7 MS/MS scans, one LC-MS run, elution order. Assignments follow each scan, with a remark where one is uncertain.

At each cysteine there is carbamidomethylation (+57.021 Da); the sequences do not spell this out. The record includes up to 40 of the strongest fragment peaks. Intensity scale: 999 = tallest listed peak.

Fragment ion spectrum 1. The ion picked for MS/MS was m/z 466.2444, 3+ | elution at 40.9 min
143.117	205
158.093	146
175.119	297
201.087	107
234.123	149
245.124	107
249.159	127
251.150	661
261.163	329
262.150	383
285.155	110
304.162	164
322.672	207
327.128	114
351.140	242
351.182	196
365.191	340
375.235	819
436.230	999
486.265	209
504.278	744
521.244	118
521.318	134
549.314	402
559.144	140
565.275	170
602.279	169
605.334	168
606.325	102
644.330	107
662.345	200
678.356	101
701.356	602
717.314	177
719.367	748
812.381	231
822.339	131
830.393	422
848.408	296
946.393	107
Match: LHNAIEGGTQ(+0.98)LSR
Assignment confidence: 0.99
Modifications: deamidation on Q10
Formula: C58H97N19O21
Calculated mass: 1395.7106 Da
Share of listed intensity explained: 74%
Bonds covered: 10 of 12
Protein: H/ACA ribonucleoprotein complex subunit DKC1 (DKC1, O60832)
Matched peaks:
ion	m/z
y1-NH3	158.093
y1	175.119
y2-NH3	245.124
b2	251.150
y2	262.150
y6-H2O++	322.672
y7-H2O++	351.182
b3	365.191
y3	375.235
b4	436.230
y4-H2O	486.265
y4	504.278
a5	521.318
b5	549.314
y11-NH3++	565.275
y6-H2O	644.330
y6	662.345
b6	678.356
y7-H2O	701.356
y7	719.367
y8-H2O	830.393
y8	848.408

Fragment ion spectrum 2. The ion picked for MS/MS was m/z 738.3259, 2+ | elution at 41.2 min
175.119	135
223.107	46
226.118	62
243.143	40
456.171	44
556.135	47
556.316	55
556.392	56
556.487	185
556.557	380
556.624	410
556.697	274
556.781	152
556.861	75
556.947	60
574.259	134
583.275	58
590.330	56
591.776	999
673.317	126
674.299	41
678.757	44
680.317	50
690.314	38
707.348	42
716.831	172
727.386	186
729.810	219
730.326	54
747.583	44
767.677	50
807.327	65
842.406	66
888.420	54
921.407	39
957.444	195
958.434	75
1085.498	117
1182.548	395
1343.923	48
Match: (+43.01)-SYPQDDHSNLTR
Assignment confidence: 0.99
Modifications: carbamylation on the N-terminus
Formula: C60H90N20O24
Calculated mass: 1474.6437 Da
Share of listed intensity explained: 49%
Bonds covered: 8 of 11
Protein: Phenylalanine--tRNA ligase, mitochondrial (FARS2, O95363)
Matched peaks:
ion	m/z
y1	175.119
int(PQ)	226.118
int(PQDD)	456.171
y10-NH3++	583.275
y5	590.330
y10++	591.776
y11++	673.317
y6	727.386
parent-NH3++	729.810
y7	842.406
y8	957.444
y9	1085.498
y10	1182.548

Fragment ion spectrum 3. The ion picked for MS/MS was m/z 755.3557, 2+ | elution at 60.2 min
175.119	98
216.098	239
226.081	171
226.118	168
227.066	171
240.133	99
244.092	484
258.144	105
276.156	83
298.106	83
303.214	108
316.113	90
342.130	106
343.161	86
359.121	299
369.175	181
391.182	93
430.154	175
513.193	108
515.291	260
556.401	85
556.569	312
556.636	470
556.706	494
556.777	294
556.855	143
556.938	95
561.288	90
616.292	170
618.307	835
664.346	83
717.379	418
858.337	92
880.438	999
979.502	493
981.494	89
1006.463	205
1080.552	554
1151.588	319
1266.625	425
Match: N(+0.98)QDATVYVGGLDEK
Assignment confidence: 0.65
Other possibilities: NQ(+0.98)DATVYVGGLDEK (0.30)
The fragments leave the site open.
Protein: Splicing factor 3B subunit 4 (SF3B4, Q15427)
Matched peaks for the leading candidate:
ion	m/z
a2	216.098
b2-H2O	226.081
b2-NH3	227.066
b2	244.092
y2-H2O	258.144
y2	276.156
int(GGLD)	343.161
b3	359.121
y3	391.182
b4	430.154
b5-H2O	513.193
y5	561.288
y6	618.307
y7	717.379
y8	880.438
y9	979.502
b10	1006.463
y10	1080.552
y11	1151.588
y12	1266.625

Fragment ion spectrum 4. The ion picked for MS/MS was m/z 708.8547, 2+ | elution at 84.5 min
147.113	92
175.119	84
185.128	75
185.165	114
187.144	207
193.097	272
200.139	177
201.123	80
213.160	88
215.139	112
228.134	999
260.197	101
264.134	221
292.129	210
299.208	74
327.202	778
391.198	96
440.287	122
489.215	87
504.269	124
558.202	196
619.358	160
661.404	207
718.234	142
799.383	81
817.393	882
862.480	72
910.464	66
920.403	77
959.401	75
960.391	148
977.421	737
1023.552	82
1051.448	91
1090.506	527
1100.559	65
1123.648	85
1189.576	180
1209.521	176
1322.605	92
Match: (+43.01)-AIVICPTDEDLK
Assignment confidence: 0.99
Modifications: carbamylation on the N-terminus
Formula: C60H101N15O22S
Calculated mass: 1415.6966 Da
Share of listed intensity explained: 67%
Bonds covered: 7 of 11
Protein: Heterogeneous nuclear ribonucleoprotein U-like protein 1 (HNRNPUL1, Q9BUJ2)
Matched peaks:
ion	m/z
y1	147.113
int(IV-CO)	185.165
a2	200.139
int(IV)	213.160
b2	228.134
y2	260.197
a3	299.208
b3	327.202
b4	440.287
y8++	489.215
y4	504.269
int(PTDED)	558.202
y7-H2O	799.383
y7	817.393
y8-NH3	960.391
y8	977.421
y9	1090.506
y10	1189.576

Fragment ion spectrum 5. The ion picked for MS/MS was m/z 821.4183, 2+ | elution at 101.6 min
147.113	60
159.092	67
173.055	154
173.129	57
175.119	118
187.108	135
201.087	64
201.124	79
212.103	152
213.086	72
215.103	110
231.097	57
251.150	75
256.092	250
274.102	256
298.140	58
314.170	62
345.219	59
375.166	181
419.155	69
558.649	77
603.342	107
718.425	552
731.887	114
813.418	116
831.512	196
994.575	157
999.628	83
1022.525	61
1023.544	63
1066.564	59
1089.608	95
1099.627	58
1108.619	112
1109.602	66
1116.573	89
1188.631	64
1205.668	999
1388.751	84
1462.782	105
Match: (+43.01)-ETYPNYLPLYVAR
Assignment confidence: 0.99
Modifications: carbamylation on the N-terminus
Formula: C77H112N18O22
Calculated mass: 1640.8199 Da
Share of listed intensity explained: 64%
Bonds covered: 9 of 12
Protein: Tripeptidyl-peptidase 2 (TPP2, P29144)
Matched peaks:
ion	m/z
b1	173.055
y1	175.119
int(PN)	212.103
b2-H2O	256.092
b2	274.102
y3	345.219
int(YPN)	375.166
b3-H2O	419.155
y10++	603.342
y6	718.425
y7	831.512
y8	994.575
y9	1108.619
y10-NH3	1188.631
y10	1205.668

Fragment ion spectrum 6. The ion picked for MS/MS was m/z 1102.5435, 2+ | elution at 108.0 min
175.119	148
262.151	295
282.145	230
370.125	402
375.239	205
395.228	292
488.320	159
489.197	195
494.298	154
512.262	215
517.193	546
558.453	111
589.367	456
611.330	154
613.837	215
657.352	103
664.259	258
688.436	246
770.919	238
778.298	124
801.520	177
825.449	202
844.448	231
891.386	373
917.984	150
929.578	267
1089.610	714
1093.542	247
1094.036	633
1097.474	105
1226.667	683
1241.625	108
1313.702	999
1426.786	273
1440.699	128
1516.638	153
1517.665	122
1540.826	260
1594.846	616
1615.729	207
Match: (-17.03)-QEEFFNLSHCQLVTLISR
Assignment confidence: 0.99
Modifications: cyclisation to pyroglutamate on the N-terminus
Formula: C98H150N26O30S
Calculated mass: 2203.0732 Da
Share of listed intensity explained: 80%
Bonds covered: 15 of 17
Protein: Kelch-like ECH-associated protein 1 (KEAP1, Q14145)
Matched peaks:
ion	m/z
y1	175.119
y2	262.151
b3	370.125
y3	375.239
y4	488.320
a4	489.197
b4	517.193
y5	589.367
y10++	613.837
y11++	657.352
b5	664.259
y6	688.436
y13++	770.919
b6	778.298
y7	801.520
y14++	844.448
b7	891.386
y15++	917.984
y8	929.578
y9	1089.610
parent-H2O++	1093.542
parent-NH3++	1094.036
b9-H2O	1097.474
y10	1226.667
y11	1313.702
y12	1426.786
b12	1516.638
y13	1540.826
b13	1615.729

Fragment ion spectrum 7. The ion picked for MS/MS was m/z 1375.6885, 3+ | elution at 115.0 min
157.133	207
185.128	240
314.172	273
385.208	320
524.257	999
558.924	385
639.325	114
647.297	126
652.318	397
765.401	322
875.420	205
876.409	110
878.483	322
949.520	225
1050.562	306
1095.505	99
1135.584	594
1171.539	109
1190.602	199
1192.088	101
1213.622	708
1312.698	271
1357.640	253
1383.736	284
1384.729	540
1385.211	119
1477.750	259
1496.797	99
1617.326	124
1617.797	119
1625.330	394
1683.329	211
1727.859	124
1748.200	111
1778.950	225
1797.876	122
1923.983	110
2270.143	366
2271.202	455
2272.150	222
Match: ALEAFDLDPAQWGVNVQPYSGSPANLAVYTALLQPHDR picked at isotope +1
Assignment confidence: 0.60
Other possibilities: ALEAFDLDPAQWGVN(+0.98)VQPYSGSPANLAVYTALLQPHDR (0.20); ALEAFDLDPAQWGVNVQ(+0.98)PYSGSPANLAVYTALLQPHDR (0.10)
Protein: Serine hydroxymethyltransferase, mitochondrial (SHMT2, P34897)
Matched peaks for the leading candidate:
ion	m/z
a2	157.133
b2	185.128
b3	314.172
b4	385.208
y4	524.257
int(PAQWGV)	639.325
b6	647.297
y5	652.318
y6	765.401
b8	875.420
y7	878.483
y8	949.520
y9	1050.562
y21++	1135.584
y22-H2O++	1190.602
y10	1213.622
y11	1312.698
b12	1357.640
y12	1383.736
y12 isotope	1384.729
y13	1496.797
y30++	1625.330
y16	1778.950
y21	2270.143

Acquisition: Species of origin: Homo sapiens. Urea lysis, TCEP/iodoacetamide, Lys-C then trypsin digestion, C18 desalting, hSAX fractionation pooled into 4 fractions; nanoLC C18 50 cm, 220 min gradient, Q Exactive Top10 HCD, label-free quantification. Recorded for this sample: strain: NB4; material: cells; medium: RPMI-1640; method: label-free nanoLC-MS/MS, Q Exactive, Top10 HCD. Digest: trypsin. Ion dissociation was performed by HCD.